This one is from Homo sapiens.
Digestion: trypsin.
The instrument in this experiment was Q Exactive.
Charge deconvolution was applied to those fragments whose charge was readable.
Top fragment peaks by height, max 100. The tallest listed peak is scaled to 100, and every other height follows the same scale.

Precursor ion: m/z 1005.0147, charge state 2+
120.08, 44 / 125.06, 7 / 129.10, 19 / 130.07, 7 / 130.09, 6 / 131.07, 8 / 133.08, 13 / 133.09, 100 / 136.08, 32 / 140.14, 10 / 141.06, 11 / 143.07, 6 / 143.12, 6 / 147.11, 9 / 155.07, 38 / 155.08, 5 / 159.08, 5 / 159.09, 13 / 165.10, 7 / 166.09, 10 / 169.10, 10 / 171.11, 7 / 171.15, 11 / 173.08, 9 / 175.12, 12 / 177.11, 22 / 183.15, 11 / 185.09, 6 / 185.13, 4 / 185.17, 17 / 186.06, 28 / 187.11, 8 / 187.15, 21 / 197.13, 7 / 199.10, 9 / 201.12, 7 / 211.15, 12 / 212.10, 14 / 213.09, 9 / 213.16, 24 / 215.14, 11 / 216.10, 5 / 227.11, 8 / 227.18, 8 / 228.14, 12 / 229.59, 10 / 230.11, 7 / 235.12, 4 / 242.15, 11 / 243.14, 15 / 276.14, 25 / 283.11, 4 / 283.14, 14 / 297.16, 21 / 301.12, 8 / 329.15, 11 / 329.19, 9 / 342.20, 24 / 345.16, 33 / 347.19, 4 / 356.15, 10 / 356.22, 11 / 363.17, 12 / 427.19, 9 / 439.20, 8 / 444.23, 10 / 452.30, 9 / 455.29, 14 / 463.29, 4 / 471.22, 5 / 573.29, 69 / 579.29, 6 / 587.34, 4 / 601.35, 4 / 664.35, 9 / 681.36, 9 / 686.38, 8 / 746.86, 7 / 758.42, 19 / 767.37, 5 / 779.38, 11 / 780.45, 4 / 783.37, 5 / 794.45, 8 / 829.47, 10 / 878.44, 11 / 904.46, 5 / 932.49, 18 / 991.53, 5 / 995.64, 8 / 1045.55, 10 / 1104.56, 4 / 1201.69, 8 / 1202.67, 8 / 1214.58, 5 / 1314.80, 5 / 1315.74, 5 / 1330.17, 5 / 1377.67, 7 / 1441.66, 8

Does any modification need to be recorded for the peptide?
Yes, as follows: oxidation on M10.

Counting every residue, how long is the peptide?
17 residues.

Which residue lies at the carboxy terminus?
Lysine [K].

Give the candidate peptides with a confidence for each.
VIELLYSWTM[Oxidation]ALPEEAK (prob. 0.99)

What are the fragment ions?
147.11 [y1]; 347.19 [y3]; 573.29 [y5]; 686.38 [y6]; 1441.66 [y12]; 213.16 [b2]; 342.20 [b3]; 455.29 [b4]; 129.10 [y1-H2O]; 130.09 [y1-NH3]; 201.12 [y2-NH3]; 329.19 [y3-H2O]; 1377.67 [y12-CH4SO]; 185.17 [a2]; 356.15 [internal-PEE]; 356.22 [internal-IEL]; 427.19 [internal-PEEA]; 136.08 [immonium Y]; 159.09 [immonium W]